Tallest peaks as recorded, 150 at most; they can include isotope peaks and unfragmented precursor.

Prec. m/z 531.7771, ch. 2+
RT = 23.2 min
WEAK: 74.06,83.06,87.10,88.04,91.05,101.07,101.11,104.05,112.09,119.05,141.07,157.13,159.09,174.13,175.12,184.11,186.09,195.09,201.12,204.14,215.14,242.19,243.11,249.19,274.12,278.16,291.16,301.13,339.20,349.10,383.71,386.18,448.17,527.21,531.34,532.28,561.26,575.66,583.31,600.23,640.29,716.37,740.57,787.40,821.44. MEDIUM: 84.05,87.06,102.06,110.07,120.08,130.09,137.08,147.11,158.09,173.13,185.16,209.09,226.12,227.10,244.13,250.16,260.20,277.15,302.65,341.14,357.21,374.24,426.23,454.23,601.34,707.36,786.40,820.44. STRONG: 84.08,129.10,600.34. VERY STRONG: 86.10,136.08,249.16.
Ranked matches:
1. YIADPENLK - very strong
Elemental formula: C48H75N11O16
Calculated monoisotopic mass: 1061.5393 Da
Precursor mass error: +0.3 ppm
Protein's organism: Echinococcus multilocularis
Measured neutral mass: 1061.540 Da
Residues whose order the peaks leave open: Y1-I2, A3-D4, P5-E6
Identified fragments: imm. E-H2O = 84.05 | imm. K-NH3 = 84.08 | imm. L/I = 86.10 | imm. N = 87.06 | imm. L/I M+1 = 87.10 | imm. D = 88.04 | imm. K = 101.11 | imm. E = 102.06 | y1-H2O+ = 129.10 | y1-NH3+ = 130.09 | imm. Y = 136.08 | imm. Y M+1 = 137.08 | y1+ = 147.11 | internal PE-H2O = 209.09 | internal PE = 227.10 | y2-H2O+ = 242.19 | a2+ = 249.16 | a2+ M+1 = 250.16 | y2+ = 260.20 | b2+ = 277.15 | b2+ M+1 = 278.16 | internal PEN = 341.14 | y3-NH3+ = 357.21 | y3+ = 374.24 | internal PENL = 454.23 | y5-NH3+ = 583.31 | y5+ = 600.34 | y5+ M+1 = 601.34 | y7+ = 786.40 | y7+ M+1 = 787.40

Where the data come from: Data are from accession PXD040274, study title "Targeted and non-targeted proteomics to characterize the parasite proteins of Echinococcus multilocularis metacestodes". The biological material was derived from Echinococcus multilocularis. Cleavage enzyme: trypsin. Fragmentation was carried out by HCD.